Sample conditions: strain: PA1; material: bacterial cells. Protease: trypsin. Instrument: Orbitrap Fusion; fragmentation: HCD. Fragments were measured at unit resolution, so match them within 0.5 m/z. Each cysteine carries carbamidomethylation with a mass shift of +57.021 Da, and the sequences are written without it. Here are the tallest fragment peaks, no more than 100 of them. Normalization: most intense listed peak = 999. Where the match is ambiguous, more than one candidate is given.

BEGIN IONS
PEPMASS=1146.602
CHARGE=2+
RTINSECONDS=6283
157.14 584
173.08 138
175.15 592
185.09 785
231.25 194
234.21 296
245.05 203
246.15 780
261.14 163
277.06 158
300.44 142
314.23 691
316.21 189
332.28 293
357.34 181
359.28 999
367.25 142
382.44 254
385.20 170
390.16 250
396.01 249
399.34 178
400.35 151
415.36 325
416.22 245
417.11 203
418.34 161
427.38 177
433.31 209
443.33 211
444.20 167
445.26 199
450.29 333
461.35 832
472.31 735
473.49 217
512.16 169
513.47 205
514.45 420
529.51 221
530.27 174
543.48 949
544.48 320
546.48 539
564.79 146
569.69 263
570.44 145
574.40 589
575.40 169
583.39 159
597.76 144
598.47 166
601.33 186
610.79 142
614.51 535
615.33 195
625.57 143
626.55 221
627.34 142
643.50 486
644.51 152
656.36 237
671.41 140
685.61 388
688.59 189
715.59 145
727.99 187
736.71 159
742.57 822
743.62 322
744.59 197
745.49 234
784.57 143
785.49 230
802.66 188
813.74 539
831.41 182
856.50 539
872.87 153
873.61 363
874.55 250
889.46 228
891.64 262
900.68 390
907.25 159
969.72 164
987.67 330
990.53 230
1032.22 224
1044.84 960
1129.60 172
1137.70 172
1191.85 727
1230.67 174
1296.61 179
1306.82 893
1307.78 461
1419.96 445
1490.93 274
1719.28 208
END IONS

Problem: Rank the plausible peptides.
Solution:
- ALEFLNGGAIDFGSSAGAAALLAR - 0.99

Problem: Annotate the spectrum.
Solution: y1 at 175.15 | y2 at 246.15 | y3 at 359.28 | y4 at 472.31 | y5 at 543.48 | y6 at 614.51 | y7 at 685.61 | y8 at 742.57 | y9 at 813.74 | y10 at 900.68 | y11 at 987.67 | y12 at 1044.84 | y13 at 1191.85 | y14 at 1306.82 | y15 at 1419.96 | y16 at 1490.93 | b2 at 185.09 | b3 at 314.23 | b4 at 461.35 | b5 at 574.40 | b6 at 688.59 | b7 at 745.49 | b8 at 802.66 | b9 at 873.61 | b4-H2O at 443.33 | b6-NH3 at 671.41 | b8-H2O at 784.57 | b8-NH3 at 785.49 | b9-NH3 at 856.50 | b12-H2O at 1230.67 | a4 at 433.31 | a5 at 546.48 | a2 or y1-H2O at 157.14 | b10-NH3 or y11-H2O at 969.72 | precursor-H2O 2+ at 1137.70 | y4 iso1 at 473.49 | y5 iso1 at 544.48 | b5 iso1 at 575.40 | y6 iso1 at 615.33 | y8 iso1 at 743.62 | b9 iso1 at 874.55 | y14 iso1 at 1307.78

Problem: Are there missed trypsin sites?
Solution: None present.

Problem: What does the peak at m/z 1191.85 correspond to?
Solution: You are looking at y13 at m/z 1191.85, which corresponds to the last 13 residues (FGSSAGAAALLAR), charge 1+.

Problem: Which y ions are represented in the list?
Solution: y1, y2, y3, y4, y5, y6, y7, y8, y9, y10, y11, y12, y13, y14, y15 and y16.

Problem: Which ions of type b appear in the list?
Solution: b2, b3, b4, b5, b6, b7, b8 and b9.